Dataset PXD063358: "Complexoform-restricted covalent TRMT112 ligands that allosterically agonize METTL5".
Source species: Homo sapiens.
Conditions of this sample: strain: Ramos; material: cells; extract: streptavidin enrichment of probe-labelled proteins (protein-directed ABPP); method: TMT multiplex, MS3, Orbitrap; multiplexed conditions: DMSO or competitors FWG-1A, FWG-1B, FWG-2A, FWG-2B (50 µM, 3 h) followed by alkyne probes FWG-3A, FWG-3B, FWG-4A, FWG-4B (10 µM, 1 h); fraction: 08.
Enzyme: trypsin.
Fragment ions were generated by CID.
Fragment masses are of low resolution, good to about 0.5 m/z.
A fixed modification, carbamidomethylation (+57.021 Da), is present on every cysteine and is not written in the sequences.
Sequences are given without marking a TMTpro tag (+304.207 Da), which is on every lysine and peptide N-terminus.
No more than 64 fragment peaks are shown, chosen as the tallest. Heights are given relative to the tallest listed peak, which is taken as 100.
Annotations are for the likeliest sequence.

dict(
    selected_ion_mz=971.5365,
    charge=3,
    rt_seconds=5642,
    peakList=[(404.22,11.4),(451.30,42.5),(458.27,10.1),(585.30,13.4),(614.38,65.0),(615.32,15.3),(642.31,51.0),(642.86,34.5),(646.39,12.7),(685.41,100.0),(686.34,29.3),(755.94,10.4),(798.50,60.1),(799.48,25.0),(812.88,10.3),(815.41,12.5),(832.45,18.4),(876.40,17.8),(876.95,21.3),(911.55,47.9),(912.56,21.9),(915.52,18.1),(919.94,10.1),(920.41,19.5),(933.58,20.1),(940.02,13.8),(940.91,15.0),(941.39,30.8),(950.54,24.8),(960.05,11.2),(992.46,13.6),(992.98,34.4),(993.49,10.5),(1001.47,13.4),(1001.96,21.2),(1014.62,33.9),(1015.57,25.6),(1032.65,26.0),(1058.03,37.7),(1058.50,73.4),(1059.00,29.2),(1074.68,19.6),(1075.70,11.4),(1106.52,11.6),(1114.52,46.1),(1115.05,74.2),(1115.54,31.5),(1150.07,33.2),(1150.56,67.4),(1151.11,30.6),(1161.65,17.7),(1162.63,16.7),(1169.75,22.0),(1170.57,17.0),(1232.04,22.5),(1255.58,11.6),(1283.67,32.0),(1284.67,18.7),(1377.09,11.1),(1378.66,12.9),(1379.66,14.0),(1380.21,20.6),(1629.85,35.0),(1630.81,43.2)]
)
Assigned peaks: 451.30 is y1, 614.38 is y2, 685.41 is y3, 798.50 is y4, 911.55 is y5, 1074.68 is y6, 1161.65 is y7, 1629.85 is y11, 815.41 is y11^2, 941.39 is y13^2, 404.22 is b1, 646.39 is b3, 832.45 is b5, 933.58 is b6, 1032.65 is b7, 1169.75 is b8, 585.30 is b8^2, 1283.67 is b9, 642.31 is b9^2, 812.88 is b12^2, 876.95 is b13^2, 920.41 is b14^2, 1001.96 is b15^2, 1058.50 is b16^2, 1115.05 is b17^2, 1150.56 is b18^2, 1232.04 is b19^2, 915.52 is b6-18, 1014.62 is b7-18, 992.46 is b15-18^2, 615.32 is y2 13C, 686.34 is y3 13C, 799.48 is y4 13C, 912.56 is y5 13C, 1015.57 is b7-18 13C, 1075.70 is y6 13C, 1170.57 is b8 13C, 1284.67 is b9 13C, 1630.81 is y11 13C
Suggested sequence: VLESVTVHNPENQSYLIAYK (secure)
PTMs: only the fixed ones
Elemental formula: C120[13C]14H212N28[15N]4O39
Monoisotopic mass: 2911.5941 Da
Error: -2.2 ppm
Bonds covered: 15 of 19
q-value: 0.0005
Species: Homo sapiens
Stretches of unproven order: L2-E3, S4-V5, P10-N12